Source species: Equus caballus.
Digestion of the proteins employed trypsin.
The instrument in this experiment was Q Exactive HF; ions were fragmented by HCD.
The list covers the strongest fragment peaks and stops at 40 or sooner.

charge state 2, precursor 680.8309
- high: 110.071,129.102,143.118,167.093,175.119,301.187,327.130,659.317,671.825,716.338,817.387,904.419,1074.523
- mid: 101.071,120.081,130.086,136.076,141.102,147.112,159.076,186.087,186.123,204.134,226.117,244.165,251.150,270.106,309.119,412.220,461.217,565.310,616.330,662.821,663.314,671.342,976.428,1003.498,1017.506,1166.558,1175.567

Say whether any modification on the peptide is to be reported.
Yes, it is modified: carbamidomethylation on C11.

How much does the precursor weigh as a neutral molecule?
It is 1359.647 Da, since (m/z − 1.00728) × 2 gives that value.

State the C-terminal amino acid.
Lysine, written K.

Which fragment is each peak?
y1 = 147.112, y2 = 244.165, y3 = 301.187, y4 = 461.217, y6 = 659.317, y7 = 716.338, y8 = 817.387, y9 = 904.419, y10 = 1017.506, y11 = 1074.523, y12 = 1175.567, b2 = 186.087, y1-H2O = 129.102, y1-NH3 = 130.086, b3-NH3 = 270.106, b4-NH3 = 327.130, a1 = 101.071, precursor-H2O 2+ = 671.825, GT internal = 159.076

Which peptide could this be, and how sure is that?
QGTGLSTGPTC(+57.02)GPK
Posterior probability: 99%